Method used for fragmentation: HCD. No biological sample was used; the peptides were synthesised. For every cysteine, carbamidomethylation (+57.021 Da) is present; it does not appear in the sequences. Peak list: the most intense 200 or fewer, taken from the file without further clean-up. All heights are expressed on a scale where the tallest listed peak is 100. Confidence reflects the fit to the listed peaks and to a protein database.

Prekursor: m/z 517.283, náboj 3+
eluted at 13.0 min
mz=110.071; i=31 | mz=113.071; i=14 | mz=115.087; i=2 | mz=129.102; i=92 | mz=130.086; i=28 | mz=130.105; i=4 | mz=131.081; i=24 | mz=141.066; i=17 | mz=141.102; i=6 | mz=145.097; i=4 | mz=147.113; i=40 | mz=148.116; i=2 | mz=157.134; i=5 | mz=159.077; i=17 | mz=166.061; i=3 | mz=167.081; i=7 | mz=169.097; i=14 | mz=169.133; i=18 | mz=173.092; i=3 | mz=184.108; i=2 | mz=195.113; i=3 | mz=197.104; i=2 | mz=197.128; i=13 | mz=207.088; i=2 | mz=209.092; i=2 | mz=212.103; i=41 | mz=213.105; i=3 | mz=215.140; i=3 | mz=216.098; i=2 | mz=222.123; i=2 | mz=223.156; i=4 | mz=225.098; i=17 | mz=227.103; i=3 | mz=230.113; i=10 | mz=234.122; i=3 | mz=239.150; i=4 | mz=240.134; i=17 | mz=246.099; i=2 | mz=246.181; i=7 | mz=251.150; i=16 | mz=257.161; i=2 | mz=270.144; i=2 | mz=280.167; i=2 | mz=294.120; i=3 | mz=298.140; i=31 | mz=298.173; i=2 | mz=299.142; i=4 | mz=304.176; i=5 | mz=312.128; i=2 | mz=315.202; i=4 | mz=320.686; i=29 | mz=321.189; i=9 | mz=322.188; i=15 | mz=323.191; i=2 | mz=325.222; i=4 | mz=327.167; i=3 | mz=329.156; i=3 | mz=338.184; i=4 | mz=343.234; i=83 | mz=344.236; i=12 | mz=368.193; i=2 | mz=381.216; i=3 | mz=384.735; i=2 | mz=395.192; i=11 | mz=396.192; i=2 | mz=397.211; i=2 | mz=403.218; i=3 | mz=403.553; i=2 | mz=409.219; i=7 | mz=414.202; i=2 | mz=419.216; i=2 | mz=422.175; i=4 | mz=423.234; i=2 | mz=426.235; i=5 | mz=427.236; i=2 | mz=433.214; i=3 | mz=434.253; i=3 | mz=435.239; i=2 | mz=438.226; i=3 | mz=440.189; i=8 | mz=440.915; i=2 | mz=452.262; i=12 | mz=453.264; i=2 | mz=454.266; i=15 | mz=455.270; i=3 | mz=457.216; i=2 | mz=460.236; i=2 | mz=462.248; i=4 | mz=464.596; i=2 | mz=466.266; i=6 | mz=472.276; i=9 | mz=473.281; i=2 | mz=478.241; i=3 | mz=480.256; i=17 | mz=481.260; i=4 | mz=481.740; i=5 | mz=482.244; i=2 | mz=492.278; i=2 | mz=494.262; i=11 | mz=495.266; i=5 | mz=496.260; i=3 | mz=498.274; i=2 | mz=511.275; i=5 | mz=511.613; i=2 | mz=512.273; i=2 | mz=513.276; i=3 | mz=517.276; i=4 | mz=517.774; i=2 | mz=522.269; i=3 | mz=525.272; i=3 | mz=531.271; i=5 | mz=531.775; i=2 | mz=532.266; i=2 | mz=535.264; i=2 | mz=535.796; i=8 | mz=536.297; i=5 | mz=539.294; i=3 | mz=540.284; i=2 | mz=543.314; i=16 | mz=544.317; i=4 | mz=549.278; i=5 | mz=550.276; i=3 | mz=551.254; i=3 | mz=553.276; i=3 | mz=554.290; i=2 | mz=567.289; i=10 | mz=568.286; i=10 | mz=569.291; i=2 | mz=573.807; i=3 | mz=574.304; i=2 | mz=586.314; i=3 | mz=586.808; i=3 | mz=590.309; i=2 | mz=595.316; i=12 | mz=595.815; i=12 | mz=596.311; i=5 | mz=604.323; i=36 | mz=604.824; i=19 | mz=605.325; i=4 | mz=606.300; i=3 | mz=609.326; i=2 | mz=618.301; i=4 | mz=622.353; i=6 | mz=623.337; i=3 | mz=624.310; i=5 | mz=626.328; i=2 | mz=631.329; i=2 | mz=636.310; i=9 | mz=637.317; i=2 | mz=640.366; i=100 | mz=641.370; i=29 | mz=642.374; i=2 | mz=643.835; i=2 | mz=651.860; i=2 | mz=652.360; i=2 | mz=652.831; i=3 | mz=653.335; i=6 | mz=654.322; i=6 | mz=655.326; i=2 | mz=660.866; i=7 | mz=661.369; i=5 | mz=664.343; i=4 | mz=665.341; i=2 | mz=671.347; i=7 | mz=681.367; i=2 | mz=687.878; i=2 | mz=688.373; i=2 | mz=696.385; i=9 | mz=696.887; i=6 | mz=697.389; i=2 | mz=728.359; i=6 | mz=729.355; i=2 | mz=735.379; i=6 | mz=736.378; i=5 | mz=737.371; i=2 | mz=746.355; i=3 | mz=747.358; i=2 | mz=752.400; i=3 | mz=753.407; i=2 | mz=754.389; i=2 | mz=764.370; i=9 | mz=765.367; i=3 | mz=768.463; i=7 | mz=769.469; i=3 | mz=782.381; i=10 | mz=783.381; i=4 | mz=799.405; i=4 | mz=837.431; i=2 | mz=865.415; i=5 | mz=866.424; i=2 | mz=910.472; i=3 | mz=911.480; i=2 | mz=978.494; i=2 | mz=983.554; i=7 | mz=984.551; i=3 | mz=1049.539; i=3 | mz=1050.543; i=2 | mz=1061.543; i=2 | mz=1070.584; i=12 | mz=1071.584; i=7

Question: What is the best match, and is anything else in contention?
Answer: GTALHSSQKPAEPVK [high]

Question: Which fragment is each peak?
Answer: y6 at 640.37, y1-H2O at 129.10, y3 at 343.23, b3-H2O at 212.10, y1 at 147.11, y11++ at 604.32, H immonium at 110.07, int. PAE at 298.14, y6++ at 320.69, y6 13C at 641.37, y1-NH3 at 130.09, a2 at 131.08, y11++ 13C at 604.82, int. PV-CO at 169.13, b5 at 480.26, int. HS at 225.10, b2-H2O at 141.07, b2 at 159.08, int. LH at 251.15, y5 at 543.31, y4-H2O at 454.27, int. ALH at 322.19, int. PA at 169.10, int. PV at 197.13, y10 at 1070.58, y11-NH3++ at 595.82, a5 at 452.26, y11-H2O++ at 595.32, y3 13C at 344.24, int. PAEPV at 494.26, int. PAEP at 395.19, b8 at 782.38, b3 at 230.11, b6 at 567.29, y6++ 13C at 321.19, y4 at 472.28, b8-H2O at 764.37, b7-H2O at 636.31, y13++ at 696.39, y10++ at 535.80, int. HSSQ at 440.19, y7 at 768.46, y12++ at 660.87, y2 at 246.18, y10 13C at 1071.58, int. ALHS at 409.22, y9 at 983.55, y13++ 13C at 696.89, b7 at 654.32, y6-H2O at 622.35, int. PA-CO at 141.10, int. KPAE at 426.24, b11-NH3++ at 531.27, y11-NH3++ 13C at 596.31, y10++ 13C at 536.30, b6-H2O at 549.28, precursor-H2O+++ at 511.28, y12++ 13C at 661.37, int. PAEPV 13C at 495.27, y3-H2O at 325.22, b5-H2O at 462.25, y1-H2O 13C at 130.11, b5 13C at 481.26, int. LHS at 338.18, y5 13C at 544.32, int. LH-CO at 223.16, int. PAE 13C at 299.14, b8 13C at 783.38, int. TA-CO at 145.10, y11++ 13C2 at 605.33, a6 at 539.29, b9 at 910.47, b8-H2O 13C at 765.37, b3-H2O 13C at 213.11, y9 13C at 984.55, int. TA at 173.09, b13++ at 652.83, int. EP at 227.10, y6-NH3 at 623.34, int. HSS-H2O at 294.12, b6-H2O 13C at 550.28, y4-H2O 13C at 455.27, y7 13C at 769.47, y9++ at 492.28, y6 13C2 at 642.37, int. AEPV at 397.21, a5 13C at 453.26, int. PAEP 13C at 396.19, int. EP-H2O at 209.09, a7 at 626.33, int. HSS at 312.13, int. HS-H2O at 207.09, b11-NH3++ 13C at 531.78, y12-NH3++ at 652.36, b7-H2O 13C at 637.32, int. SQ at 216.10, int. ALH 13C at 323.19, y12-H2O++ at 651.86, b11-NH3 at 1061.54, a8 at 754.39, y13-NH3++ at 687.88, y14+++ at 498.27, y12+++ at 440.92, int. QK at 257.16, y13-NH3++ 13C at 688.37, y13++ 13C2 at 697.39, y7++ at 384.74, int. KPAE 13C at 427.24, int. TALH at 423.23, precursor-H2O+++ 13C at 511.61, y1 13C at 148.12, y4 13C at 473.28, y13+++ at 464.60, int. HS-CO at 197.10, b7 13C at 655.33, b9 13C at 911.48